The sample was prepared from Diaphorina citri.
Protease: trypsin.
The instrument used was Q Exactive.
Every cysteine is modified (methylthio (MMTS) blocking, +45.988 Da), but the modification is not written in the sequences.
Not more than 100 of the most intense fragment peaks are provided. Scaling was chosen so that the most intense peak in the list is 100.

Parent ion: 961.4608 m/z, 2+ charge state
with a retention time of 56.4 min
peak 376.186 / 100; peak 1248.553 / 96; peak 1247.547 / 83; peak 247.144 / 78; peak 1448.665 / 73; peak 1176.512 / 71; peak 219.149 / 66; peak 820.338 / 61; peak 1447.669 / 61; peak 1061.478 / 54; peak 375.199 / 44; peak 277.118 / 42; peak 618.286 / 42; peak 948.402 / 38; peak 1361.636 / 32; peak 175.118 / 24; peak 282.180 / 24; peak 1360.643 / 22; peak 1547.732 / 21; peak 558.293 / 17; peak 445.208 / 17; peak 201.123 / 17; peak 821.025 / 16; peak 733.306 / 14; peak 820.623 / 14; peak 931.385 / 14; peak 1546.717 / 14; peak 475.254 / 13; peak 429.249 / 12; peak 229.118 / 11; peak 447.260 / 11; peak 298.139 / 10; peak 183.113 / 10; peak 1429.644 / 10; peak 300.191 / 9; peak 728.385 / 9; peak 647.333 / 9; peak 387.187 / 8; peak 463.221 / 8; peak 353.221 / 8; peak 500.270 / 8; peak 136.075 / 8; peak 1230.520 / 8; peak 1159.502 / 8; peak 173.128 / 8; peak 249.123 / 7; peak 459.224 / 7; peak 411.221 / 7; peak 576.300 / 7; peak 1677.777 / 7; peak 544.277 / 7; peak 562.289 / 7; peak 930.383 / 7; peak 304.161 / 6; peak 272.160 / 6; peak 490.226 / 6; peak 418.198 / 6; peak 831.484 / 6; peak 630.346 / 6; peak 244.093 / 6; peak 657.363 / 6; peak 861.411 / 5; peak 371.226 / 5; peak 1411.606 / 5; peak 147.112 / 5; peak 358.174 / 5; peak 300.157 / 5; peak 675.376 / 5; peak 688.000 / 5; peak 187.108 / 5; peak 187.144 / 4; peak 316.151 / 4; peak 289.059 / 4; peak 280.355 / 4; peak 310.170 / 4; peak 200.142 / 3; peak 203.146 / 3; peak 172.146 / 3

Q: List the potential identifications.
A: VFEVSLADLQSDQDAER, probability 99%

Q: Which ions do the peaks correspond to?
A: 173.128 = int(SL-CO) | 175.118 = y1 | 183.113 = int(SL-H2O) | 187.108 = int(VS) | 201.123 = int(SL) | 219.149 = a2 | 229.118 = int(EV) | 244.093 = int(DQ) | 247.144 = b2 | 249.123 = int(FE-CO) | 272.160 = int(SLA) | 277.118 = int(FE) | 282.180 = int(VSL-H2O) | 298.139 = int(EVS-H2O) | 300.157 = int(LAD) | 300.191 = int(VSL) | 304.161 = y2 | 316.151 = int(EVS) | 358.174 = b3-H2O | 371.226 = int(VSLA) | 375.199 = y3 | 376.186 = b3 | 387.187 = int(SLAD) | 447.260 = a4 | 463.221 = int(FEVS) | 475.254 = b4 | 490.226 = y4 | 544.277 = b5-H2O | 562.289 = b5 | 618.286 = y5 | 657.363 = b6-H2O | 675.376 = b6 | 728.385 = b7-H2O | 733.306 = y6 | 820.338 = y7 | 930.383 = y8-H2O | 931.385 = y8-NH3 | 948.402 = y8 | 1061.478 = y9 | 1159.502 = y10-NH3 | 1176.512 = y10 | 1230.520 = y11-NH3 | 1247.547 = y11 | 1248.553 = y11 M+1 | 1360.643 = y12 | 1361.636 = y12 M+1 | 1429.644 = y13-H2O | 1447.669 = y13 | 1448.665 = y13 M+1 | 1546.717 = y14 | 1547.732 = b14

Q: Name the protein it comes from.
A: Small ribosomal subunit protein eS1 (LOC103515015, A0A3Q0JA89), residues 67 to 83.

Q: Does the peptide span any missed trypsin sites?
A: The peptide contains none.